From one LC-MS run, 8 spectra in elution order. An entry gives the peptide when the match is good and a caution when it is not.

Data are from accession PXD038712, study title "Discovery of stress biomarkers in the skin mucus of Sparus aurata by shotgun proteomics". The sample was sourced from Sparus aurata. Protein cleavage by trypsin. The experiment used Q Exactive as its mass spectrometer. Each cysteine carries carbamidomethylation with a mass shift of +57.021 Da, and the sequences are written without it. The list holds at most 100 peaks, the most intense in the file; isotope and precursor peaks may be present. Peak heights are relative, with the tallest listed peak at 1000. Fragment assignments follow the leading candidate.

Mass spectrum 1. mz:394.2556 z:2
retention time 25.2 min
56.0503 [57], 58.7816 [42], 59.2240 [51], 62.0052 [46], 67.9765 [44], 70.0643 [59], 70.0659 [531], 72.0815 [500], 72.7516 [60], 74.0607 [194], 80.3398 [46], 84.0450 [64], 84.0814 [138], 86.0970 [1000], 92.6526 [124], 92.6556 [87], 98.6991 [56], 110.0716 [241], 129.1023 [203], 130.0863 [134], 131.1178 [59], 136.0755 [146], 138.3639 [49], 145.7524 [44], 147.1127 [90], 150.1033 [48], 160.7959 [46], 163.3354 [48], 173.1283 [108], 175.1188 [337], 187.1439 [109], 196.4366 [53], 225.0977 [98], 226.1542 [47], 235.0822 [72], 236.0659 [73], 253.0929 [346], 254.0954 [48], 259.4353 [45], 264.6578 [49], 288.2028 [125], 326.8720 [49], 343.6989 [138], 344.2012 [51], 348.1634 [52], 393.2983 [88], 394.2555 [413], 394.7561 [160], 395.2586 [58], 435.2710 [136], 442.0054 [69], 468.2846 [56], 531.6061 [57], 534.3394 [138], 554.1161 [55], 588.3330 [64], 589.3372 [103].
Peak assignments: none made
Best candidate: no confident match
Neutral mass: 786.497 Da

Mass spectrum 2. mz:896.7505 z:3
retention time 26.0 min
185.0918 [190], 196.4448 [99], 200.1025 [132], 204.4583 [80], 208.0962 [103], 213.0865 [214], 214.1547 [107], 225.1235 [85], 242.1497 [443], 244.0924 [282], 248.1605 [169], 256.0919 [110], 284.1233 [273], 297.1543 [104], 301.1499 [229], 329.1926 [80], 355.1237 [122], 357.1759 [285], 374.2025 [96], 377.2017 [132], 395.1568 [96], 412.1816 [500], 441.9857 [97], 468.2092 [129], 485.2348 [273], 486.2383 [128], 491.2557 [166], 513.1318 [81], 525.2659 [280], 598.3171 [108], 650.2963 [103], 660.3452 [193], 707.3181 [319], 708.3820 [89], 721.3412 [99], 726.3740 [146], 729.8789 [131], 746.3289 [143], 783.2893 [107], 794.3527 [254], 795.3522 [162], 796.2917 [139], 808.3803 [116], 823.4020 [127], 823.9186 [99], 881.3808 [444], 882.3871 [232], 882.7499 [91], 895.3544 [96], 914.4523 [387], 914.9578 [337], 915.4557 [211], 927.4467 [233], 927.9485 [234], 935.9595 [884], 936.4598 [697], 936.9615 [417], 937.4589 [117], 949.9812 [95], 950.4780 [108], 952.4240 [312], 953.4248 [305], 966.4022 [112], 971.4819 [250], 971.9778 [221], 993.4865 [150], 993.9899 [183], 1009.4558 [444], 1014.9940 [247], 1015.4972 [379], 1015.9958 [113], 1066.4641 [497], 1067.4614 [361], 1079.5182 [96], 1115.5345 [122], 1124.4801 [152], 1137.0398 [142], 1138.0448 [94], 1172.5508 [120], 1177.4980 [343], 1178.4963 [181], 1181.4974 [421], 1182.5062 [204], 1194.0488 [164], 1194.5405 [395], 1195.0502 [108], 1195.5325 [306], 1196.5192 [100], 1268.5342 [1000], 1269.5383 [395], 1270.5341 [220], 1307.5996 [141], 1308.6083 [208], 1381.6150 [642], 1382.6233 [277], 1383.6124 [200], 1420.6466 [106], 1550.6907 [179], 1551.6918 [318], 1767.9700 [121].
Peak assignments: none made
Best candidate: no reliable match
Neutral mass: 2687.230 Da

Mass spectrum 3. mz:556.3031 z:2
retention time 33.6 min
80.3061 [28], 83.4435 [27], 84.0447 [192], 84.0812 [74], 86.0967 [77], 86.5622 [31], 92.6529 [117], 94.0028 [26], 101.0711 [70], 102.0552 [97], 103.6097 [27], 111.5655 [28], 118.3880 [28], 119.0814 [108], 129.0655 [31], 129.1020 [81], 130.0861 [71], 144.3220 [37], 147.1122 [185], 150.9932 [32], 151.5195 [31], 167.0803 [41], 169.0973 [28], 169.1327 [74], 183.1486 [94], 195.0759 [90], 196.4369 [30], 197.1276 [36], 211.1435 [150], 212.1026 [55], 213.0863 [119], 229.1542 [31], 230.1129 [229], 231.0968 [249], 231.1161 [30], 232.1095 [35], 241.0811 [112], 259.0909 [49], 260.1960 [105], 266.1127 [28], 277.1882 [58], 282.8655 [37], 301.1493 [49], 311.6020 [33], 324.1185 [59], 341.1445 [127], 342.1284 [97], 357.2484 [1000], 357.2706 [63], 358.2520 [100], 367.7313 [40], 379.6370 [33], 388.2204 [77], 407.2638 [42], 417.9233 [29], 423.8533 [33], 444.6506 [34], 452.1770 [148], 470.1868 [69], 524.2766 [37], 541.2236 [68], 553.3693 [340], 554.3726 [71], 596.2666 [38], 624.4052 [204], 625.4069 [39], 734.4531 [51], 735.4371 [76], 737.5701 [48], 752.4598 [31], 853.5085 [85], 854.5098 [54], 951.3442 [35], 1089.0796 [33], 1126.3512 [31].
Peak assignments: 84.04 immonium E-H2O | 84.08 immonium K-NH3 | 86.10 immonium L/I | 101.07 immonium Q | 102.06 a1 | 129.10 y1-H2O | 130.09 y1-NH3 | 147.11 y1 | 169.10 AP internal | 169.13 PV-CO internal | 183.15 PL-CO internal | 197.13 PV internal | 211.14 PL internal | 212.10 TQ-H2O internal | 230.11 TQ internal | 231.10 a2 | 231.12 TQ internal iso1 | 241.08 b2-H2O | 259.09 b2 | 260.20 y2 | 277.19 y5^2 | 301.15 TQA internal | 342.13 b3-H2O | 357.25 y3 | 358.25 y3 iso1 | 407.26 PVPL internal | 470.19 b4-H2O | 541.22 b5-H2O | 553.37 y5 | 554.37 y5 iso1 | 624.41 y6 | 625.41 y6 iso1 | 735.44 y7-NH3 | 752.46 y7 | 853.51 y8 | 854.51 y8 iso1
Best candidate: EETQAPVPLK (confident, 99%)
Mods: none
Formula: C49H82N12O17
Bonds covered: 7 of 9
Protein's organism: Sparus aurata
Neutral mass: 1110.592 Da

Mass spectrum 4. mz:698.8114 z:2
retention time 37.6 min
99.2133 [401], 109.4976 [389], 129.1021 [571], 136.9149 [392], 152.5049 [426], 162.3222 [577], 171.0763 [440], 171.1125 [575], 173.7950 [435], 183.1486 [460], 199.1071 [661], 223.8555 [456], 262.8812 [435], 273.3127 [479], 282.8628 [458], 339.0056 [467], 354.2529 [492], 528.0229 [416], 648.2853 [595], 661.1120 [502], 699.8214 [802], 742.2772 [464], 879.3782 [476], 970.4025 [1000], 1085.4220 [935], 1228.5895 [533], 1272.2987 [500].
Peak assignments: 171.11 a2 | 199.11 b2 | 648.29 y10^2 | 970.40 y7 | 1085.42 y8
Best candidate: TPLDCYSQEQR (probable, 90%)
Mods: only the fixed ones
Formula: C57H89N17O22S
Bonds covered: 4 of 10
Protein's organism: Sparus aurata
Neutral mass: 1395.608 Da

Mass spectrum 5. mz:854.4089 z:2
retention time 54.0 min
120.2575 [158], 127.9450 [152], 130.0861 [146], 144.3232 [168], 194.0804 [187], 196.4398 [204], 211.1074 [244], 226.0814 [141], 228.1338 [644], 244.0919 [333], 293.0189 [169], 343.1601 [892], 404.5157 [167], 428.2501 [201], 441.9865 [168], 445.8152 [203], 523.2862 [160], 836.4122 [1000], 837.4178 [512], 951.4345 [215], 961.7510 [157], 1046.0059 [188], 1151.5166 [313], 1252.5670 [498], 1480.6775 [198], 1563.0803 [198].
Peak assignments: 130.09 y1-NH3 | 211.11 b2-NH3 | 228.13 b2 | 244.09 QD internal | 343.16 b3 | 523.29 y4 | 836.41 y7 | 837.42 y7 iso1 | 951.43 y8 | 1151.52 y10 | 1252.57 y11 | 1480.68 y13
Best candidate: VQDITAEDPSENYVK (confident, 99%)
Mods: none
Formula: C73H114N18O29
Bonds covered: 7 of 14
Protein's organism: Sparus aurata
Neutral mass: 1706.803 Da

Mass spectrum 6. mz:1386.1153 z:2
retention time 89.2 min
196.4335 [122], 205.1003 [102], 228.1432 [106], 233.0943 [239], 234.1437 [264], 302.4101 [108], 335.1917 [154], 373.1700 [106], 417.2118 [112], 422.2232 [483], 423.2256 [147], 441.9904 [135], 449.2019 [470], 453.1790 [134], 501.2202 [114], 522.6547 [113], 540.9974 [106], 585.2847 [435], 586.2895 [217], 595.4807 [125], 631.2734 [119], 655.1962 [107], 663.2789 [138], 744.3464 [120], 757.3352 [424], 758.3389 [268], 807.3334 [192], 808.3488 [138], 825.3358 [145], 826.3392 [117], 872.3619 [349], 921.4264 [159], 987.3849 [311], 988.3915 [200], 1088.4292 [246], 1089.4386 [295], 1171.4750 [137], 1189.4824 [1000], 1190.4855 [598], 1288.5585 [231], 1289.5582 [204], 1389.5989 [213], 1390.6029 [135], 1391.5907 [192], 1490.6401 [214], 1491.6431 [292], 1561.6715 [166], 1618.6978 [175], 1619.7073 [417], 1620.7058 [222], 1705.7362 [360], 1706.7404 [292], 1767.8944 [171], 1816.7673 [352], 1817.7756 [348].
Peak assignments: 205.10 a2 | 233.09 b2 | 234.14 y2 | 335.19 y3 | 373.17 GLDS internal | 422.22 y4 | 423.23 y4 iso1 | 449.20 YGLD internal | 453.18 b4 | 585.28 y5 | 586.29 y5 iso1 | 663.28 b6-H2O | 757.34 y7 | 758.34 y7 iso1 | 807.33 b8-H2O | 825.34 b8 | 826.34 b8 iso1 | 872.36 y8 | 987.38 y9 | 988.39 y9 iso1 | 1088.43 y10 | 1089.44 y10 iso1 | 1171.48 y11-H2O | 1189.48 y11 | 1190.49 y11 iso1 | 1288.56 y12 | 1289.56 y12 iso1 | 1389.60 y13 | 1390.60 y13 iso1 | 1490.64 y14 | 1491.64 y14 iso1 | 1561.67 y15 | 1618.70 y16 | 1705.74 y17 | 1706.74 y17 iso1 | 1816.77 y18-NH3 | 1817.78 y18-NH3 iso1
Best candidate: TMYGLDSGIQSGATTVTTDDGDYSTSK (confident, 99%)
Mods: none
Formula: C114H179N29O49S
Bonds covered: 18 of 26
Protein's organism: Sparus aurata
Neutral mass: 2770.216 Da

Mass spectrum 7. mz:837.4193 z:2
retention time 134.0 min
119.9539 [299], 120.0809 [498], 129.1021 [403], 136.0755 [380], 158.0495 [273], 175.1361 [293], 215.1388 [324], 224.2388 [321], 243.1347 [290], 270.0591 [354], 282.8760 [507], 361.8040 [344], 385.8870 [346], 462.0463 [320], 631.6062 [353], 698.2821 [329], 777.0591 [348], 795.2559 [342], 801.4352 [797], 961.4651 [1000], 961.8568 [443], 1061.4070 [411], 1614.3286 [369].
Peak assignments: 129.10 y1-H2O | 215.14 a2 | 243.13 b2 | 801.44 y7 | 961.47 y8
Best candidate: ELEDLLCPLEESVK (possible, 60%)
Neutral mass: 1672.824 Da

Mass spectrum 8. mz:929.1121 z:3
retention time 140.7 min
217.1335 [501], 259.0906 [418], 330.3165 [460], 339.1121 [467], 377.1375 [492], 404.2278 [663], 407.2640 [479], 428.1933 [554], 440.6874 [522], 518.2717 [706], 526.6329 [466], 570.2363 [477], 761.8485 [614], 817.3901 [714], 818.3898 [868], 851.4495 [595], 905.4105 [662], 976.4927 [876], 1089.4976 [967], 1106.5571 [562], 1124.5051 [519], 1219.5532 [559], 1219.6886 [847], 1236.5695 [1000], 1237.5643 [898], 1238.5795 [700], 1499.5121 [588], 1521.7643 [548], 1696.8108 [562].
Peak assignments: none made
Best candidate: unidentified
Neutral mass: 2784.314 Da